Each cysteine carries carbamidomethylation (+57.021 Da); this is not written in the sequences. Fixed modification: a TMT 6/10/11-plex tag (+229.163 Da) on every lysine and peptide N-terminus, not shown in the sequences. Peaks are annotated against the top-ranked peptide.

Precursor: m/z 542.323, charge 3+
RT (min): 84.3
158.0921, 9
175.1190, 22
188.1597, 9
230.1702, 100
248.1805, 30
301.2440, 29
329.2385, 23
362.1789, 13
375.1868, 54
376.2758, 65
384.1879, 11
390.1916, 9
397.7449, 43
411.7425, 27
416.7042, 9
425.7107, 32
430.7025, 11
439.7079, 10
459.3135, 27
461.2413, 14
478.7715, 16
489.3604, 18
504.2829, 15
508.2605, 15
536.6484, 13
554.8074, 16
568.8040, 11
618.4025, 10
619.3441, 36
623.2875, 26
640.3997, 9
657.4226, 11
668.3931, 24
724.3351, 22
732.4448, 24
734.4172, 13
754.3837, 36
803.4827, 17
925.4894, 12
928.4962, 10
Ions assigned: 376.2758: y1 | 489.3604: y2 | 618.4025: y3 | 732.4448: y4 | 803.4827: y5 | 411.7425: b5++ | 504.2829: b7++ | 568.8040: b8++ | 668.3931: b4-NH3 | 536.6484: precursor-NH3+++ | 230.1702: tag ion
Potential peptides:
#1 REGIHANEIK 0.99
Modifications: only the fixed ones
Molecular formula: C65[13C]8H123N19[15N]2O20
Cleavages seen: 5 of 9
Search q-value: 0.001
Taxon: Homo sapiens
Precursor neutral mass: 1623.947 Da
Stretches of unproven order: R1-H5

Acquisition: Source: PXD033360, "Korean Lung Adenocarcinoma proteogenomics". The sample is from Homo sapiens. Sample conditions: material: lung tissue; clinical group: never-smoker lung adenocarcinoma without EGFR or ALK alteration; extract: tryptic peptides, high-pH reversed-phase fraction, global proteome; fraction: 8. Protease used: trypsin. Spectra were recorded on Q Exactive using HCD fragmentation.